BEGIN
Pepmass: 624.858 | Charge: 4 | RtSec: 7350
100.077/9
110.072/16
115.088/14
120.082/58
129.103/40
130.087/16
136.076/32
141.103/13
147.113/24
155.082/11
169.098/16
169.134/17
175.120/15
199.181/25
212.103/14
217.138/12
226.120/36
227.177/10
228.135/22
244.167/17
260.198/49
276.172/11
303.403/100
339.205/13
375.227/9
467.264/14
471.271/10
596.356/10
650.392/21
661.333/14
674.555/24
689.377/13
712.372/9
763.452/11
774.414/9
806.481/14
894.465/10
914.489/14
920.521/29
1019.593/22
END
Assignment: PQLQKPAPAFAGTAVVNGVFKDIK
Posterior probability: 0.90
Could also be: none close
Modified residues: none
Theoretical neutral mass: 2495.3900 Da
Explained intensity: 43%
Cleavages seen: 11 of 23
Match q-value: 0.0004
Neutral mass: 2495.403 Da
Order not fixed by the main ion series: P1-Q2, K5-A7, P8-V15, G18-V19, F20-K21
Peak identities:
  120.08 imm F
  260.20 y2
  129.10 y1-H2O
  226.12 b2
  920.52 y8
  147.11 y1
  1019.59 y9
  650.39 y5
  130.09 y1-NH3
  467.26 b4
  806.48 y7
  339.21 b3
  763.45 b7
  375.23 y3

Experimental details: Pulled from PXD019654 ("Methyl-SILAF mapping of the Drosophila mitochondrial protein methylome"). Sampled organism(s): Drosophila melanogaster. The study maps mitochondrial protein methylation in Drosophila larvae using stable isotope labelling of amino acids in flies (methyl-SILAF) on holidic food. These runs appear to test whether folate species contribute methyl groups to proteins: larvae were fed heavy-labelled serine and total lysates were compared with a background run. Proteins were digested with trypsin. Fragmentation technique: HCD.